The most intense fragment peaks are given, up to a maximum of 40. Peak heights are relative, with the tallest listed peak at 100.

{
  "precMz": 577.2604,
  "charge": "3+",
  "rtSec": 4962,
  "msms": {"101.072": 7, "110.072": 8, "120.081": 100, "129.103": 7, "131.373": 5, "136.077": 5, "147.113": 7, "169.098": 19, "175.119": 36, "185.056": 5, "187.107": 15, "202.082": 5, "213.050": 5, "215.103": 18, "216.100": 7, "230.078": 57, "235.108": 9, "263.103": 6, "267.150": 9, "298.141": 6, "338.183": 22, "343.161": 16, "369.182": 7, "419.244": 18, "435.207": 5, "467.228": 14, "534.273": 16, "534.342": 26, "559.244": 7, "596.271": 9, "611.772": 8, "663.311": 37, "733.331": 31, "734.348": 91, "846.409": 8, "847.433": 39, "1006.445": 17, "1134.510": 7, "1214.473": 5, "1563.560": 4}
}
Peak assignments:
m/z 101.072: immonium Q
m/z 110.072: immonium H
m/z 120.081: immonium F
m/z 136.077: immonium Y
m/z 175.119: y1
m/z 187.107: a2
m/z 215.103: b2
m/z 216.100: internal-SQ
m/z 235.108: internal-FS
m/z 263.103: internal-DF
m/z 338.183: y2
m/z 467.228: y3
m/z 559.244: b9-NH3++
m/z 596.271: b5
m/z 733.331: y5
m/z 846.409: y6
m/z 1006.445: y7
m/z 1134.510: b9
Best candidate: VDFFSQC(+57.02)LHEEYR, probability 0.99
Mods: carbamidomethylation on C7
Chemical formula: C77H108N20O24S
Calculated mass: 1728.7566 Da
Mass error: +1.6 ppm
Intensity explained: 45%
Measured neutral mass: 1728.759 Da
Cleavage: one end was not made by the enzyme
Residues whose order the peaks leave open: V1-D2, F3-S5

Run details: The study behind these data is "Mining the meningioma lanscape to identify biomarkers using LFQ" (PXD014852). Source organism: Homo sapiens. Label-free global proteomics of surgically resected meningioma tissue and non-tumor controls (dura and arachnoid mater) from individual patients, analysed by WHO grade and radiological parameters to find prognostic markers. This deposit contains a single run from a meningioma tissue sample. Experimental condition: material: brain tumor tissue; clinical group: meningioma. The protein sample was treated with trypsin for digestion. Instrument: Q Exactive; fragmentation: HCD.